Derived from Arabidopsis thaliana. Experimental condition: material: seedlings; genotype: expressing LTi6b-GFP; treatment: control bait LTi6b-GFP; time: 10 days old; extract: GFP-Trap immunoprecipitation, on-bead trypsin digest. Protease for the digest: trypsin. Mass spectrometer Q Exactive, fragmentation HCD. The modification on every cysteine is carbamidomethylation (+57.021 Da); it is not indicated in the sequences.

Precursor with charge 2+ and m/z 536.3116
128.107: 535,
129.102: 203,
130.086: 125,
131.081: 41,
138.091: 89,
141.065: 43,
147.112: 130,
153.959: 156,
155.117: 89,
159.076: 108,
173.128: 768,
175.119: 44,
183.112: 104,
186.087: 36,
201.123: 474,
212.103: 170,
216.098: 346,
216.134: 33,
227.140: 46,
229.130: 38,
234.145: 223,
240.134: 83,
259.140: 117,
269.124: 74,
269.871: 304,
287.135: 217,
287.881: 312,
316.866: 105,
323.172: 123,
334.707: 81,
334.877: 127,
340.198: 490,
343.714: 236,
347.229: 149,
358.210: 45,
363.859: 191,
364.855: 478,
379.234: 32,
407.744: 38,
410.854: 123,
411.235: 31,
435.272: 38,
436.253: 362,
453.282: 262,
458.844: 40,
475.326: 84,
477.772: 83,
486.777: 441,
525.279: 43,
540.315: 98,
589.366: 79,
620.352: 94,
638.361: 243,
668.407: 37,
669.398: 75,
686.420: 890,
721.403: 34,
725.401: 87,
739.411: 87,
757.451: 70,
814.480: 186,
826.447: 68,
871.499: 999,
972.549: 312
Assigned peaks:
mz,ion
147.112,y1
234.145,y2
347.229,y3
475.326,y4
589.366,y5
686.420,y6
343.714,y6++
757.451,y7
379.234,y7++
814.480,y8
407.744,y8++
871.499,y9
436.253,y9++
972.549,y10
486.777,y10++
201.123,b2
725.401,b8
129.102,y1-H2O
130.086,y1-NH3
216.134,y2-H2O
668.407,y6-H2O
669.398,y6-NH3
334.707,y6-H2O++
477.772,y10-H2O++
183.112,b2-H2O
240.134,b3-H2O
411.235,b9-NH3++
173.128,a2
131.081,int(TG-CO)
141.065,int(TG-H2O)
159.076,int(TG)
186.087,int(GGA)
212.103,int(PN)
216.098,int(TGG)
287.135,int(TGGA)
340.198,int(PNK)
453.282,int(PNKL)
540.315,int(PNKLS)
Possible peptides:
- VTGGAPNKLSK	near certain
Modified residues: none | Formula: C46H82N14O15 | Matched intensity: 69% | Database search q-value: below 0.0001 | Observed mass: 1070.609 Da | Residues the ladder does not order: none